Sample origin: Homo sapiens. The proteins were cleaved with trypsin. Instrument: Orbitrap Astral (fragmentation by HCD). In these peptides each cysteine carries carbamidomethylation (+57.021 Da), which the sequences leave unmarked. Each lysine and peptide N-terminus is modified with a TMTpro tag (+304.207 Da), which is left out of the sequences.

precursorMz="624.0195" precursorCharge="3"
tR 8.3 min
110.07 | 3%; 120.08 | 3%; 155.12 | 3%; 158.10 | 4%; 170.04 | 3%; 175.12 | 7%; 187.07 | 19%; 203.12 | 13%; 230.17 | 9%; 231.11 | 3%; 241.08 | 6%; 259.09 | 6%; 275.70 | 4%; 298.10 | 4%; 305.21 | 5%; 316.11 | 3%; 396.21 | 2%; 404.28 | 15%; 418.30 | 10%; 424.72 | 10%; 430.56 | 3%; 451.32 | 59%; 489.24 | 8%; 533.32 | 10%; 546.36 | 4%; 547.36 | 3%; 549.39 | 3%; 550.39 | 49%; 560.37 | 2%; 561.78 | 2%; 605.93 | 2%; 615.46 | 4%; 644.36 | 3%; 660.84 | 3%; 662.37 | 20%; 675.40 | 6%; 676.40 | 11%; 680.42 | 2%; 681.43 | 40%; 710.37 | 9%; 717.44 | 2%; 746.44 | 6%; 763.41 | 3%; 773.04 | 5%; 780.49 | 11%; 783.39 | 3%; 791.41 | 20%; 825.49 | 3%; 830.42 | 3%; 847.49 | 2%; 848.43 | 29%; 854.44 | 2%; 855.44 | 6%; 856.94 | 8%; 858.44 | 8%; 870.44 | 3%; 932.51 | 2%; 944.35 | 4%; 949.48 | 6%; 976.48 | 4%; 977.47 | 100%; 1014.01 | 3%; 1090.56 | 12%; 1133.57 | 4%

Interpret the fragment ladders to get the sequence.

The precursor sits at m/z 624.0195 with charge 3+, so the neutral mass is 1869.037 Da.

y series read C-terminus first; origin at water plus a proton (19.018):
y1 451.32: +432.30 = K(+304.21)
y2 550.39: +99.07 = V
y3 681.43: +131.04 = M
y4 780.49: +99.06 = V
MH+ - last y ion: 1089.55 = a gap of unknown composition

Reading from the N-terminal end, the b series starts at a proton (1.007):
b1 404.28: +403.27 = V with the terminal +304.21
b2 533.32: +129.04 = E
b3 662.37: +129.05 = E
b4 791.41: +129.04 = E
b5 848.43: +57.02 = G
b6 977.47: +129.04 = E
b7 1090.56: +113.09 = L/I

The peptide that matches is VEEEGEIVMVK, with a calculated mass of 1869.041 Da. The steps do not tell L from I, so the letters chosen there are not shown by the ladders.

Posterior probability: 99%
Explained peaks: y1 = 451.32, y2 = 550.39, y2^2 = 275.70, y3 = 681.43, y4 = 780.49, b1 = 404.28, b2 = 533.32, b3 = 662.37, b4 = 791.41, b5 = 848.43, b6 = 977.47, b7 = 1090.56, b3-18 = 644.36, b5-18 = 830.42, a4 = 763.41, a6 = 949.48, EG internal = 187.07, VM-28 internal = 203.12, VM internal = 231.11, EE-18 internal = 241.08, EE internal = 259.09, EEG-18 internal = 298.10, EEG internal = 316.11, cleaved tag = 305.21